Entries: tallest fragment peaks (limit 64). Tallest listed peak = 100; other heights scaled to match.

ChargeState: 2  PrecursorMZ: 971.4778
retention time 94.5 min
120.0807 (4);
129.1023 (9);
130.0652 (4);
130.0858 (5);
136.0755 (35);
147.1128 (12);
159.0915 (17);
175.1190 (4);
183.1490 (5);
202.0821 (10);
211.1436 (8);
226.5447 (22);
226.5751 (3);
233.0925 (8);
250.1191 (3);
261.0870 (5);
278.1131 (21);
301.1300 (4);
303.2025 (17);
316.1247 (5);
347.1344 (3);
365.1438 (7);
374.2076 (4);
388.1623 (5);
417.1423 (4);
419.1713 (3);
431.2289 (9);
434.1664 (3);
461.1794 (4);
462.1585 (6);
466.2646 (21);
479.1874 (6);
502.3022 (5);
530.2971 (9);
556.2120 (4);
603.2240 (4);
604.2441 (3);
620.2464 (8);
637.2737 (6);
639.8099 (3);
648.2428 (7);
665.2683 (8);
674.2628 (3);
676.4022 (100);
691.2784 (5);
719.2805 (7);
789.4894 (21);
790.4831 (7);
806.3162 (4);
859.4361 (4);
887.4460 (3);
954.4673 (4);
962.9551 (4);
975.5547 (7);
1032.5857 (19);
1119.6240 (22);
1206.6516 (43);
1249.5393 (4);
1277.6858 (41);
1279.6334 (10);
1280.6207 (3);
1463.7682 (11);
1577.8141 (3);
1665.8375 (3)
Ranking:
  YNSNWASSGWLPLYGVK (very strong)
Elemental formula: C92H128N22O25
Matched intensity: 79%
Bond coverage: 12 of 16
Source protein: Uncharacterized protein (Ferpe_2000, H9UEV5)
Taxon: Fervidobacterium pennivorans
Observed mass: 1940.941 Da
Order taken from the database: Y1-N2, G9-W10, P12-L13, G15-V16
Ions assigned: 147.1128 = y1, 303.2025 = y3, 466.2646 = y4, 676.4022 = y6, 789.4894 = y7, 1032.5857 = y9, 1119.6240 = y10, 1206.6516 = y11, 1277.6858 = y12, 1463.7682 = y13, 1577.8141 = y14, 278.1131 = b2, 365.1438 = b3, 479.1874 = b4, 665.2683 = b5, 129.1023 = y1-H2O, 130.0858 = y1-NH3, 261.0870 = b2-NH3, 347.1344 = b3-H2O, 461.1794 = b4-H2O, 462.1585 = b4-NH3, 648.2428 = b5-NH3, 719.2805 = b6-NH3, 806.3162 = b7-NH3, 250.1191 = a2, 637.2737 = a5, 962.9551 = p-NH3++, 183.1490 = LP-CO internal, 202.0821 = NS internal, 211.1436 = LP internal, 301.1300 = NW internal, 316.1247 = NSN internal, 374.2076 = PLY internal, 388.1623 = SNW internal, 431.2289 = PLYG internal, 530.2971 = PLYGV internal, 136.0755 = immonium Y, 159.0915 = immonium W

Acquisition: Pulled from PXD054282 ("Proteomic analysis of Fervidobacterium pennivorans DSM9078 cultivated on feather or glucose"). The sample originates from Fervidobacterium pennivorans DSM 9078. Conditions of this sample: strain: DSM 9078; genome: CP003260. For digestion, trypsin was used. Recorded on Orbitrap Exploris 480.